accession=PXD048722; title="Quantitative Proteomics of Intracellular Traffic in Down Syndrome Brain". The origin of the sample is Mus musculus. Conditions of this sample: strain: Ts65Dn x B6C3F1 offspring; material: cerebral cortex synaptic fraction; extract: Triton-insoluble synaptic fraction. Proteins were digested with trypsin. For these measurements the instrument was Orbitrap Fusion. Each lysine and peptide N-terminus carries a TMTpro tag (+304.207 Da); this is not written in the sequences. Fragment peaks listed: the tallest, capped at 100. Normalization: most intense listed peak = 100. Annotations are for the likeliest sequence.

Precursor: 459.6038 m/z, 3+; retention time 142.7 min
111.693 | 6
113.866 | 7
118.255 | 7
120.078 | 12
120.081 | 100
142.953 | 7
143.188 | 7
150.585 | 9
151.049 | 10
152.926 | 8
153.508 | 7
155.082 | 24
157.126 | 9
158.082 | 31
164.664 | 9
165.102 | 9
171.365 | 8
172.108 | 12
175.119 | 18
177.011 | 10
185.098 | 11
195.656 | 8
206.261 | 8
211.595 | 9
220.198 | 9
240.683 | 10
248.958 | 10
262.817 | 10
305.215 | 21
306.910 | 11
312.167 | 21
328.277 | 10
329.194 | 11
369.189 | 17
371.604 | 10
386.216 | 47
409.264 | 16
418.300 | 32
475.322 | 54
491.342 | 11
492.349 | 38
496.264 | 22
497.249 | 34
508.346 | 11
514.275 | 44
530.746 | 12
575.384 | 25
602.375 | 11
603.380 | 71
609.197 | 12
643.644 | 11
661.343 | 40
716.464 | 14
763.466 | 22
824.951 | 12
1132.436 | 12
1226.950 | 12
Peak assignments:
- 175.119: y1+ +R
- 329.194: y3+ +PG
- 165.102: y3++
- 386.216: y4+ +G
- 514.275: y5+ +Q
- 661.343: y6+ +F
- 418.300: b1+ +L
- 475.322: b2+ +G
- 603.380: b3+ +Q
- 716.464: b4+ +L
- 312.167: y3-NH3+
- 369.189: y4-NH3+
- 185.098: y4-NH3++
- 497.249: y5-NH3+
- 575.384: a3+
- 155.082: internal GP
- 120.081: imm F
- 305.215: whole tag
Candidate sequences:
  LGQLFQGPGR (confident, 99%)
Theoretical neutral mass: 1375.7897 Da
Precursor error: -0.1 ppm
Backbone bonds with an ion: 8 of 9
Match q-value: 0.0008
Measured neutral mass: 1375.790 Da
Residues the ladder does not order: P8-G9